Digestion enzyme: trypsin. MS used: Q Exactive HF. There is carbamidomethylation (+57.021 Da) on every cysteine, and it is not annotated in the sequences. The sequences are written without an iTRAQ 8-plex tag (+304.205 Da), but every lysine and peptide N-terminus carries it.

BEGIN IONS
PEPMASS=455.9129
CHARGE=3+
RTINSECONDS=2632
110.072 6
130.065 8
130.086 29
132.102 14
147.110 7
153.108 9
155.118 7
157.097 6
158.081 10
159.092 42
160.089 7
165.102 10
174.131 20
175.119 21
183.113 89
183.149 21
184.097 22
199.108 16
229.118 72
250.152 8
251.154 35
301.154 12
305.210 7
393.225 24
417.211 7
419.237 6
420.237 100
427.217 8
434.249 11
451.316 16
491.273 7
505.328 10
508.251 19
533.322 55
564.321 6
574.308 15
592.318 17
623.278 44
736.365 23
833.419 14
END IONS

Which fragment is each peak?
{"175.119": "y1", "305.210": "cleaved tag", "393.225": "y3", "417.211": "y7++", "420.237": "b1", "505.328": "a2", "508.251": "y4", "533.322": "b2", "623.278": "y5", "736.365": "y6", "833.419": "y7"}

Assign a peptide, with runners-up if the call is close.
* DLPIDDFAR (confidence 0.99)